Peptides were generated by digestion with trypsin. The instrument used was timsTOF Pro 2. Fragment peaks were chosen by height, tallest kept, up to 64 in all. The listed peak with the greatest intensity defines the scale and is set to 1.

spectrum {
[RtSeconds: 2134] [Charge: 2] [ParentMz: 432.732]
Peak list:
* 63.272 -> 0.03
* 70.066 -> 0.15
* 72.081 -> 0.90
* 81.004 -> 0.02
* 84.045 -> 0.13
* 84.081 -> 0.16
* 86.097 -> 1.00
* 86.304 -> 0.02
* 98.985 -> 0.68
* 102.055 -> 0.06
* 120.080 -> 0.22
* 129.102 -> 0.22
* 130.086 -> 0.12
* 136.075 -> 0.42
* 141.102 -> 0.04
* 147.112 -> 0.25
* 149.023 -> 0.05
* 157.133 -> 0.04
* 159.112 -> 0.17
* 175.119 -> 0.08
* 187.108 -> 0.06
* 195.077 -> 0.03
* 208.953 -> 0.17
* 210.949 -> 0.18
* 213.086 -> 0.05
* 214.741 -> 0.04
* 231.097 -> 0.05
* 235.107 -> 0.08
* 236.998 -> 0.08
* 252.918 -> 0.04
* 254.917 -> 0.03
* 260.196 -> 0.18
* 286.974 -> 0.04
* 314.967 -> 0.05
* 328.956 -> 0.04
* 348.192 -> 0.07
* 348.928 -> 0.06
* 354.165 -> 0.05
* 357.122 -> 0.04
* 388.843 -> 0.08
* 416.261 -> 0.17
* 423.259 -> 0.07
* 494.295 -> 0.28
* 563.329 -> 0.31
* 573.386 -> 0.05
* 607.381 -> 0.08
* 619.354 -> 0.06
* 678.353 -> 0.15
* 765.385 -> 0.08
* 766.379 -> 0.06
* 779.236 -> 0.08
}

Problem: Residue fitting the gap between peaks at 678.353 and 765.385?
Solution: That is a gap of 87.032, so it matches serine (S) (residue mass 87.032).

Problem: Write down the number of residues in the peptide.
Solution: Its length is 8 residues.

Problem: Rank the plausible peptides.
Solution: VSDFGLAR, 0.98

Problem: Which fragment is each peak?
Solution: Imm-L/I 86.097, Imm-V 72.081, y5+ 563.329, Imm-F 120.080, y4+ 416.261, a2+ 159.112, y6+ 678.353, y7+ 765.385, y1+ 175.119, b2+ 187.108

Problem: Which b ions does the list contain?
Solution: b2.

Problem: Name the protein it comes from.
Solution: non-specific serine/threonine protein kinase (GSPATT00010951001, A0CVG6), residues 152 to 159; the same sequence is also encoded elsewhere (other genes: 3).